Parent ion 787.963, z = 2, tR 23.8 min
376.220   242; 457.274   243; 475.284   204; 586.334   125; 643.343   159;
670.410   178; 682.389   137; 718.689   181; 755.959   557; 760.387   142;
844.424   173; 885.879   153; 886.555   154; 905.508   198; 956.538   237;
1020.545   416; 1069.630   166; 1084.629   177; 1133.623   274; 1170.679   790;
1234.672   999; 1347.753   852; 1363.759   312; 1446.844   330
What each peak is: {"y4": 376.220, "y5 +V": 475.284, "y9": 905.508, "y10 +D": 1020.545, "y11 +L": 1133.623, "y12 +T": 1234.672, "y13 +I": 1347.753, "y14 +V": 1446.844, "b6": 670.410, "y5-H2O": 457.274, "y10-CH4SO": 956.538, "y11-CH4SO": 1069.630, "y12-CH4SO": 1170.679, "prec-CH4SO++": 755.959}
Peptide matches: {"KVITLDM(+15.99)GLLVAGTK": 0.99}
Modified residues: oxidation on M7
Calculated mass: 1573.9113 Da
Matched intensity: 77%
Bond coverage: 8 of 14
Protein match: Chaperone protein ClpC1, chloroplastic (CLPC1, Q9FI56)
Location: 332-346
Organism: Arabidopsis thaliana
Measured neutral mass: 1573.911 Da
Residues the ladder does not order: M7-L10, A12-K15

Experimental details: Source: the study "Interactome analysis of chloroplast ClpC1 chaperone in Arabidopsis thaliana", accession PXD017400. Organism(s): Arabidopsis thaliana. Sample conditions: material: rosette leaf, StrepTactin affinity eluate. The digest was prepared with trypsin. Mass spectrometer: Q Exactive.